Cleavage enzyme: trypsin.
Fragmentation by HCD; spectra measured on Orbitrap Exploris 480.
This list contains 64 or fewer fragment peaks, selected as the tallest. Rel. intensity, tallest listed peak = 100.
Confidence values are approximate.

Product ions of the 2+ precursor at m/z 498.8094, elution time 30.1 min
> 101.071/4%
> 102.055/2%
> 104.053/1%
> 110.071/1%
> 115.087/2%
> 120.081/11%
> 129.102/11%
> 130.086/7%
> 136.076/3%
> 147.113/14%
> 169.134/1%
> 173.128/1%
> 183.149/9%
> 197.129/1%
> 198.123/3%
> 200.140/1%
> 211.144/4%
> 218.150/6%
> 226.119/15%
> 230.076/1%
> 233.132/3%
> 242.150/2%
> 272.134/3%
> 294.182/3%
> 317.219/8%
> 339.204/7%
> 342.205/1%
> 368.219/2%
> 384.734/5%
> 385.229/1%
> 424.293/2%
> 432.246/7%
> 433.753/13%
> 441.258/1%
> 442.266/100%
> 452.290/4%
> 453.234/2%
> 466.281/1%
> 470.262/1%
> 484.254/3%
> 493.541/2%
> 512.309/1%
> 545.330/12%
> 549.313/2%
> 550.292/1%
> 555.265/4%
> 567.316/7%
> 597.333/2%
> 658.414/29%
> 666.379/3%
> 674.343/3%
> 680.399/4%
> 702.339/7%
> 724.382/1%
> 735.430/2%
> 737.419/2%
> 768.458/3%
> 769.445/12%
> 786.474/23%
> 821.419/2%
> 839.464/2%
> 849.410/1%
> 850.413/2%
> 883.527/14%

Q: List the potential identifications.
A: LPQLIDVAK [0.99]

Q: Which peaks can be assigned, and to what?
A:
101.07 Q immonium
129.10 y1-H2O
130.09 y1-NH3
147.11 y1
183.15 a2
198.12 PQ-CO internal
200.14 y2-H2O
211.14 b2
218.15 y2
226.12 PQ internal
242.15 QL internal
317.22 y3
339.20 b3
342.21 LID internal
384.73 y7-H2O^2+
385.23 y7-NH3^2+
424.29 a4
432.25 y4
433.75 y8-NH3^2+
442.27 y8^2+
452.29 b4
470.26 QLID internal
545.33 y5
567.32 PQLID internal
658.41 y6
666.38 PQLIDV internal
680.40 b6
768.46 y7-H2O
769.45 y7-NH3
786.47 y7
883.53 y8

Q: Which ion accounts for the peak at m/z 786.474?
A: Peak at m/z 786.474, assigned y7: the last 7 residues (QLIDVAK), charge 1+.

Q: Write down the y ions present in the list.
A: y1, y2, y3, y4, y5, y6, y7 and y8.